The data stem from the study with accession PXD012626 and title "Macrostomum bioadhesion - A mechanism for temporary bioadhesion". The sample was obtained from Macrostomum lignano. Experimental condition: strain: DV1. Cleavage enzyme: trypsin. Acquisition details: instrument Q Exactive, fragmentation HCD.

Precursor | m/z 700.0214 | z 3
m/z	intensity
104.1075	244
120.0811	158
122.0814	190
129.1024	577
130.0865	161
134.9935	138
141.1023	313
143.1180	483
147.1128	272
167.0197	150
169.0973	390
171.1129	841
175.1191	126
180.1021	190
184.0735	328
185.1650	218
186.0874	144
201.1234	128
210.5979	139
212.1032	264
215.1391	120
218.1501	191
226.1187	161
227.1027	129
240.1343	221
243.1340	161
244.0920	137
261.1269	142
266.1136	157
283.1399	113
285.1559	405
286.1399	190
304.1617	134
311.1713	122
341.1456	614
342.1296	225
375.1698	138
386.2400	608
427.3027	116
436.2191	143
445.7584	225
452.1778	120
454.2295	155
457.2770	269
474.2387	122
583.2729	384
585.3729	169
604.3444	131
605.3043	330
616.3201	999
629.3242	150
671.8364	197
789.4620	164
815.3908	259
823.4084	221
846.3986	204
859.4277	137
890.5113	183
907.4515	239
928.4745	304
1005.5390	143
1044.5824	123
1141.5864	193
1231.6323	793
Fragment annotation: y1 +K (147.1128); y2 +A (218.1501); y4 +PA (386.2400); y5 +A (457.2770); y6 +K (585.3729); y8 +GF (789.4620); y9 +T (890.5113); y9²⁺ (445.7584); y10 +D (1005.5390); y12 +PE (1231.6323); y12²⁺ (616.3201); y16²⁺ (823.4084); y18²⁺ +PA (907.4515); y18³⁺ (605.3043); b2 +VA (171.1129); b3 +N (285.1559); y1-H2O (129.1024); y1-NH3 (130.0865); y2-NH3 (201.1234); y13-H2O²⁺ (671.8364); b5-NH3 (436.2191); a2 (143.1180); int PA-CO (141.1023); int PA (169.0973); int AN (186.0874); int NP (212.1032); int LE-CO (215.1391); int PAG (226.1187); int EP (227.1027); int APA (240.1343); int LE (243.1340); int AGD (244.0920); int ANP (283.1399); int GDL (286.1399); int APAA (311.1713); int PAGD (341.1456); int PED (342.1296); int PAGDL (454.2295); int PAGDLE (583.2729); F immonium (120.0811)
Proposed sequence: VANPAGDLEPEDTGFKAPAAK
How sure: confident
Precursor error: +2.2 ppm; Explained intensity: 74%; Bond coverage: 12 of 20; Source protein: Rho GDP-dissociation inhibitor 3 (A0A1I8HRT4); Position in protein: 5-25; Protein's organism: Macrostomum lignano